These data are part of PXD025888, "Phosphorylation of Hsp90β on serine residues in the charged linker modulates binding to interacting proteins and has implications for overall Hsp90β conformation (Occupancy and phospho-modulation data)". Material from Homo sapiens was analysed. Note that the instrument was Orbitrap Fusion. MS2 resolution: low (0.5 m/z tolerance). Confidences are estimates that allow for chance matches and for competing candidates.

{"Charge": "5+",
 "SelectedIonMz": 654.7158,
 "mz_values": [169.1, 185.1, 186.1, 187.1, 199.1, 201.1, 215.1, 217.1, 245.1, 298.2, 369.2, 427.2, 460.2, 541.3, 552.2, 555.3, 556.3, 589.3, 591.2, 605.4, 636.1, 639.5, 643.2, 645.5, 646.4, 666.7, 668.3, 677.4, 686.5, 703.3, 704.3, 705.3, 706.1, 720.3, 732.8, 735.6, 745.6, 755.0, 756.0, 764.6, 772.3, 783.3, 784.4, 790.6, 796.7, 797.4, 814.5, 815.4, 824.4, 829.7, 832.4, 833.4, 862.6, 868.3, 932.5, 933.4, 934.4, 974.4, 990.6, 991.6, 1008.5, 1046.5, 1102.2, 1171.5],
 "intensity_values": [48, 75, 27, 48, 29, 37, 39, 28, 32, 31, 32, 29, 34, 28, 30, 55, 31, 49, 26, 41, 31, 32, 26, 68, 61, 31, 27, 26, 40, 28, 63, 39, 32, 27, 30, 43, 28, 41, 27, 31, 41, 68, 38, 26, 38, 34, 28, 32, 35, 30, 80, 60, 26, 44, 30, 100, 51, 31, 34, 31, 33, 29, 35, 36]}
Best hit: PAEEQLDVGQSK(+8)DENIHTSHITQDEFQR(+10) [99%]
Mods: a heavy SILAC label on K12 and a heavy SILAC label on R28
Chemical formula: C124[13C]12H211N35[15N]6O52
Error: +2.3 ppm
Explained intensity: 42%
Protein match: Centromere protein C (CENPC, Q03188)
Protein's organism: Homo sapiens
Matched peaks:
169.1 → b2
185.1 → y1
298.2 → b3
427.2 → b4
460.2 → y3
555.3 → b5
589.3 → y4
668.3 → b6
686.5 → y11^2
703.3 → b13^2
704.3 → y5
755.0 → y12^2
783.3 → b7
784.4 → b7 13C
814.5 → y6-H2O
832.4 → y6
868.3 → y14^2 or y22^3
933.4 → y7
934.4 → y7 13C
990.6 → y16^2
1046.5 → y8
1102.2 → y18^2